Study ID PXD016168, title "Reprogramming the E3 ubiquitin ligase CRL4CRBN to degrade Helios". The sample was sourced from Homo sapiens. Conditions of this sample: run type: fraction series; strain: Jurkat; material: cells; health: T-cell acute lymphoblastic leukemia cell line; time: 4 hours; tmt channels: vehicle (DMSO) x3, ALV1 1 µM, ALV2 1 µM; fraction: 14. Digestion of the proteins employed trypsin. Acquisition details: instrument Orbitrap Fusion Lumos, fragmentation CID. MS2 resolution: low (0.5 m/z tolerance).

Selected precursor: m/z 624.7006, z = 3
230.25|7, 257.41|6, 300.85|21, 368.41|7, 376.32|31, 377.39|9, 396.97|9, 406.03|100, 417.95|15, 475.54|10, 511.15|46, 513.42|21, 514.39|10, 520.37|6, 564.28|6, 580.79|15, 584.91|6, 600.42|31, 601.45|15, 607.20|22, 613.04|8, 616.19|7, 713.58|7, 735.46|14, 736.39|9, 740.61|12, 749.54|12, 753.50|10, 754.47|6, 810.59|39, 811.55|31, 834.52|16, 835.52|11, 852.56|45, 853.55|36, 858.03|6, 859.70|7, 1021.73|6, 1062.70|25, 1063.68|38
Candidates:
1) (tmt)-C(cam)YLSVPLPISHK(tmt) (high)
Modifications: a TMT 6/10/11-plex tag on the N-terminus, carbamidomethylation on C1 and a TMT 6/10/11-plex tag on K12
Molecular formula: C81[13C]8H144N18[15N]2O21S
Precursor mass error: +2.9 ppm
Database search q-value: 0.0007
Taxon: Homo sapiens
Neutral mass: 1871.080 Da
Peptide ends: one end was not made by the enzyme
Order not shown by the fragments: C1-S4
Peak annotations:
230.25|7 (n/a), 257.41|6 (y2²⁺), 300.85|21 (y3²⁺), 368.41|7 (n/a), 376.32|31 (y1), 377.39|9 (y1 M+1), 396.97|9 (n/a), 406.03|100 (y5²⁺), 417.95|15 (n/a), 475.54|10 (b6²⁺), 511.15|46 (y7²⁺), 513.42|21 (y2), 514.39|10 (n/a), 520.37|6 (n/a), 564.28|6 (n/a), 580.79|15 (b8²⁺), 584.91|6 (n/a), 600.42|31 (y3), 601.45|15 (y3 M+1), 607.20|22 (n/a), 613.04|8 (n/a), 616.19|7 (n/a), 713.58|7 (y4), 735.46|14 (b4-H2O), 736.39|9 (n/a), 740.61|12 (n/a), 749.54|12 (n/a), 753.50|10 (b4), 754.47|6 (b4 M+1), 810.59|39 (y5), 811.55|31 (n/a), 834.52|16 (b5-H2O), 835.52|11 (n/a), 852.56|45 (b5), 853.55|36 (n/a), 858.03|6 (n/a), 859.70|7 (n/a), 1021.73|6 (n/a), 1062.70|25 (b7), 1063.68|38 (n/a)